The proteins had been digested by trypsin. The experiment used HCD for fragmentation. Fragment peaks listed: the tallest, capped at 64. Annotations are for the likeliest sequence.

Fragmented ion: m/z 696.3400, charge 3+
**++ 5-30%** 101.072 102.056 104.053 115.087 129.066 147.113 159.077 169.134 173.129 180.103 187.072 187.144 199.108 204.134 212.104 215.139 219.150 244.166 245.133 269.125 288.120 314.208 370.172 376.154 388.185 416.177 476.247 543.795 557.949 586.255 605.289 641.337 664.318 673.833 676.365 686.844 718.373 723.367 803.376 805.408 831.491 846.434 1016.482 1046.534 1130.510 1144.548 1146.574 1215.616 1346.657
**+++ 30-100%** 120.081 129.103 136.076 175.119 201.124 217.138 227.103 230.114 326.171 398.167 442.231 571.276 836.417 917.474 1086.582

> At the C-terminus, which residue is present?
Lysine, K.

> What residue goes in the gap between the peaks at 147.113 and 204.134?
The observed gap, 57.021, agrees with the residue mass of glycine (G), 57.021.

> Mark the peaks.
y1 +K (147.113), y2 +G (204.134), y7 (676.365), y8 +E (805.408), y11 +PAL (1086.582), y11++ (543.795), y12 +E (1215.616), y13 +M (1346.657), y13++ (673.833), y14++ +V (723.367), y16++ +PE (836.417), b2 +GA (129.066), b3 +T (230.114), b5 +GE (416.177), y1-H2O (129.103), b3-H2O (212.104), b4-H2O (269.125), b5-H2O (398.167), a2 (101.072), a5 (388.185), internal TGE (288.120), internal PEV (326.171), internal PEVME (586.255), Imm-E (102.056), Imm-M (104.053)

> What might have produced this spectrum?
GATGEPEVMEPALEGTGKEGK
Probability: 99%
Alternative assignments: none

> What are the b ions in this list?
b2, b3 and b5.

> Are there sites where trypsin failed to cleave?
Yes: after K18 (1 in all).

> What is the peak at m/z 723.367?
m/z 723.367 is assigned as y14++, that is, the last 14 residues (VMEPALEGTGKEGK), charge 2+.

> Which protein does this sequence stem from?
Nucleolar protein 6 (NOL6, Q9H6R4), residues 12 to 32.